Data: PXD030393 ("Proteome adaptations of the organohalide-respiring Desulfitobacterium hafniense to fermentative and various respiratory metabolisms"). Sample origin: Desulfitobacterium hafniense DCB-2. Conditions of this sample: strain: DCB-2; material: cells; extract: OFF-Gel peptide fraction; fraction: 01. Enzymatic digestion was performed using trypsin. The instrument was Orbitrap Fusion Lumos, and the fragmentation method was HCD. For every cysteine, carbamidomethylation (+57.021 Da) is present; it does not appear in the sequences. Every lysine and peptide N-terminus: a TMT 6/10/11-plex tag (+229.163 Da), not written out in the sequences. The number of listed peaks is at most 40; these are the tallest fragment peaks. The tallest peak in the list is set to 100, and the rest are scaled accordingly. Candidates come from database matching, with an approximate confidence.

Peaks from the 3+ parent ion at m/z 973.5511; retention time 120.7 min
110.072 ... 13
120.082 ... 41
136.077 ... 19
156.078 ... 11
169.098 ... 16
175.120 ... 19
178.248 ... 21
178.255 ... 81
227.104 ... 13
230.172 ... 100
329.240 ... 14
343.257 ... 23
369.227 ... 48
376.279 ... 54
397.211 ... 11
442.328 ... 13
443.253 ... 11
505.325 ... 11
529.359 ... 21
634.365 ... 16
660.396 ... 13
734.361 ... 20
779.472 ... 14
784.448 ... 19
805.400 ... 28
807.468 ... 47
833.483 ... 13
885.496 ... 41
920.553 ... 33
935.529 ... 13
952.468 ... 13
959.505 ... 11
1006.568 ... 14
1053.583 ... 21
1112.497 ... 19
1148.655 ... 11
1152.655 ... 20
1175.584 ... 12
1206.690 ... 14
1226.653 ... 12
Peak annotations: 376.279 -> y1; 505.325 -> y2; 634.365 -> y3; 935.529 -> y6; 1006.568 -> y7; 1226.653 -> y9; 343.257 -> b1; 784.448 -> b5; 885.496 -> b6; 1053.583 -> b8; 1152.655 -> b9; 136.077 -> imm Y; 230.172 -> tag ion
Call: IPTENTPAVLNLSLGYATSLEEK
Certainty: high, 99%
PTMs: only the fixed ones; Chemical formula: C125[13C]8H218N28[15N]2O42; Theoretical neutral mass: 2917.6054 Da; Intensity explained: 38%; From protein: Diguanylate cyclase (Dhaf_0567, B8FUY7); Residues whose order the peaks leave open: P2-N5, P7-A8, L10-L14, G15-Y16, T18-L20